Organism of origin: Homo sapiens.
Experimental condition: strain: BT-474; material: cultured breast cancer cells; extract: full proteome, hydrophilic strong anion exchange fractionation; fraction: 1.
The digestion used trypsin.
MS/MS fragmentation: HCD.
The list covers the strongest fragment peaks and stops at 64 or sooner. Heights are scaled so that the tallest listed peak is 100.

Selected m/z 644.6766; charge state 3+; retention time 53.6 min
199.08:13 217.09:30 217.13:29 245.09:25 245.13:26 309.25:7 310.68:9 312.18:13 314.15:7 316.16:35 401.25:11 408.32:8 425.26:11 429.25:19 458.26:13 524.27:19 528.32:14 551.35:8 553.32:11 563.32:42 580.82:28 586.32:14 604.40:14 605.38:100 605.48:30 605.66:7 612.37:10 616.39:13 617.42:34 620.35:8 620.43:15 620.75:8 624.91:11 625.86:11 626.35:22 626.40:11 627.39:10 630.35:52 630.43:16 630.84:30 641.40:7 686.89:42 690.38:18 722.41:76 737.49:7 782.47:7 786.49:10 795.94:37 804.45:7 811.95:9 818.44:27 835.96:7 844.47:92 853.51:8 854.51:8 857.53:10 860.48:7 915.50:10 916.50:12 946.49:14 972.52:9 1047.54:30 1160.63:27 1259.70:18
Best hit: [+43.0058]-GGSPFAIVITQQHQIHR, probability 99%
Precursor error: -2.4 ppm
Bonds covered: 14 of 16
From protein: Nuclear receptor coactivator 5 (NCOA5, Q9HCD5)
Residues: 248-264
Species: Homo sapiens
Order not fixed by the main ion series: G2-S3, H16-R17
Fragment matches: 217.09 -> a3+ | 217.13 -> int. PF-CO | 245.09 -> b3+ | 245.13 -> int. PF | 312.18 -> y2+ | 316.16 -> int. PFA | 425.26 -> y3+ | 429.25 -> int. PFAI | 524.27 -> y8++ | 528.32 -> int. PFAIV | 553.32 -> y4+ | 563.32 -> y14+++ | 580.82 -> y9++ | 630.35 -> y10++ | 641.40 -> int. PFAIVI | 686.89 -> y11++ | 690.38 -> y5+ | 722.41 -> y12++ | 795.94 -> y13++ | 818.44 -> y6+ | 835.96 -> y14-NH3++ | 844.47 -> y14++ | 916.50 -> y16++ | 946.49 -> y7+ | 1047.54 -> y8+ | 1160.63 -> y9+ | 1259.70 -> y10+